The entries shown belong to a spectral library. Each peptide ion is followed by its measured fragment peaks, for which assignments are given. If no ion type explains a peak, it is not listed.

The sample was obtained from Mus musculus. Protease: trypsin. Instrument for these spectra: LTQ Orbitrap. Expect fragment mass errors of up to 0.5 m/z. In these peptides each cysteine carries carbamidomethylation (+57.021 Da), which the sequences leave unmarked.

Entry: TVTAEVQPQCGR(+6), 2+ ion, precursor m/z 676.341
979.42 / 10 y8, 954.48 / 2 b9, 850.31 / 24 y7,
751.30 / 50 y6, 733.30 / 4 y6-H2O, 729.22 / 17 b7,
667.56 / 14 parent-H2O 2+, 623.27 / 100 y5, 576.15 / 19 y10 2+,
502.20 / 6 b5, 484.12 / 8 b5-H2O, 398.19 / 4 y3,
355.23 / 5 b4-H2O, 302.27 / 3 b3, 284.20 / 3 b3-H2O
How sure: very high, 99%